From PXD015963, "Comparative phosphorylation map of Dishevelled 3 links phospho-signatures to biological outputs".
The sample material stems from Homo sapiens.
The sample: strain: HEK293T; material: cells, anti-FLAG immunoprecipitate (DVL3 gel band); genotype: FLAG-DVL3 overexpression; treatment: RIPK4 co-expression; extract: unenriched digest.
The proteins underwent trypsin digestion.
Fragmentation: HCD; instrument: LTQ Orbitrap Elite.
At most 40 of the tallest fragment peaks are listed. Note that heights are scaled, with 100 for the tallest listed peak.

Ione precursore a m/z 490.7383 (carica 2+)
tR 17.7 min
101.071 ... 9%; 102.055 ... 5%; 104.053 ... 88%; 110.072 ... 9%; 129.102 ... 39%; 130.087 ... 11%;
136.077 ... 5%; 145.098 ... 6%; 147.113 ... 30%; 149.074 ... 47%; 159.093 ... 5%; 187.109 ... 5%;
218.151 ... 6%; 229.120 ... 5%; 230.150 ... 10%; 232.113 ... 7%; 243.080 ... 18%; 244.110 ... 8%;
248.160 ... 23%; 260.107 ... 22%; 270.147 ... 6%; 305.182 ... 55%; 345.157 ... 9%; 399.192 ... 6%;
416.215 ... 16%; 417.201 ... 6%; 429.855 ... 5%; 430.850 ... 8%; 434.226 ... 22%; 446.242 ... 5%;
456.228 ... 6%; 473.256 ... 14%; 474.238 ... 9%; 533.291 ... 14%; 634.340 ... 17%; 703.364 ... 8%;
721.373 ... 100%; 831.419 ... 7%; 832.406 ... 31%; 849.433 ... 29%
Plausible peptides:
  MQSTVESAK, probability 99%
Formula: C39H69N11O16S
Theoretical neutral mass: 979.4644 Da
Mass error: -2.4 ppm
Matched intensity: 75%
Bonds covered: 8 of 8
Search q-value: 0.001
From protein: C-1-tetrahydrofolate synthase, cytoplasmic (MTHFD1, P11586)
Protein positions: 284-292
Protein's organism: Homo sapiens
Measured neutral mass: 979.462 Da
Peptide ends: one end was not made by the enzyme
Order not fixed by the main ion series: none
Interpreted peaks:
- 721.373: y7
- 104.053: Imm-M
- 305.182: y3
- 129.102: y1-H2O
- 832.406: y8-NH3
- 147.113: y1
- 849.433: y8
- 260.107: b2
- 434.226: y4
- 243.080: b2-NH3
- 634.340: y6
- 416.215: y4-H2O
- 533.291: y5
- 130.087: y1-NH3
- 101.071: Imm-Q
- 703.364: y7-H2O
- 831.419: y8-H2O
- 232.113: a2
- 218.151: y2
- 417.201: y4-NH3
- 102.055: Imm-E
- 229.120: VE internal